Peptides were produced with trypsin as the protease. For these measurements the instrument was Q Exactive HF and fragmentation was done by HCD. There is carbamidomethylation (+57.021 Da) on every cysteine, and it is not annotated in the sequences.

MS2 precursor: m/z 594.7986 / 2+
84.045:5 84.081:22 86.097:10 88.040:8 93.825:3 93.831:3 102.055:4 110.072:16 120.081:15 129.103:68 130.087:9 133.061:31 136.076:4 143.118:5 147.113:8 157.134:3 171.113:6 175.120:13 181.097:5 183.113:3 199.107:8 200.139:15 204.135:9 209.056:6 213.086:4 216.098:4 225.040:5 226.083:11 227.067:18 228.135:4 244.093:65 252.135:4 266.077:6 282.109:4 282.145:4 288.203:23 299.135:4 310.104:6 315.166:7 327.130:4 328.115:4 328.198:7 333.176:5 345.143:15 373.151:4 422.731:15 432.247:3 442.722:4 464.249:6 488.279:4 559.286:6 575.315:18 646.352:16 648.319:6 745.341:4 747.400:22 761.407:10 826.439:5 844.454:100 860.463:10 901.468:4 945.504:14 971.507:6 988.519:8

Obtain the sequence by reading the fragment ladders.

Since the precursor at m/z 594.7986 has charge 2+, its neutral mass is 1187.583 Da.

Take water plus a proton (19.018) as the start and read the y series from the C-terminus:
y1 175.120: +156.102 = R
y2 288.203: +113.083 = L/I
y4 488.279: +200.076 = a gap (could be A + E, in either order)
y5 575.315: +87.036 = S
y6 646.352: +71.037 = A
y7 747.400: +101.048 = T
y8 844.454: +97.054 = P
y9 945.504: +101.050 = T
Subtract the last y ion from the whole peptide (MH+): 243.09 = a gap (could be D + Q, or E + N, or G + W, in either order)

b series, read from the N-terminus, starting from a proton (1.007):
b2 244.093: +243.086 = a gap (could be D + Q, or E + N, or G + W, in either order)
b3 345.143: +101.050 = T

Result: [243.086]TPTAS[200.076]LR, incomplete where a mass is shown. Any L could be I.

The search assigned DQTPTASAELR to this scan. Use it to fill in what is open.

243.086 = DQ (calculated 243.086)
200.076 = AE (calculated 200.080)
Peptide mass: 1187.578 Da (calculated).

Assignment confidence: 99%
Fragment annotation: 175.120 -> y1+, 288.203 -> y2+, 488.279 -> y4+, 575.315 -> y5+, 646.352 -> y6+, 747.400 -> y7+, 844.454 -> y8+, 422.731 -> y8++, 945.504 -> y9+, 244.093 -> b2+, 345.143 -> b3+, 315.166 -> y6-NH3++, 826.439 -> y8-H2O+, 464.249 -> y9-H2O++, 226.083 -> b2-H2O+, 227.067 -> b2-NH3+, 327.130 -> b3-H2O+, 328.115 -> b3-NH3+, 88.040 -> a1+, 216.098 -> a2+, 171.113 -> TP-CO internal, 181.097 -> TP-H2O internal, 199.107 -> TP internal, 84.045 -> Imm-E-H2O, 86.097 -> Imm-L/I, 102.055 -> Imm-E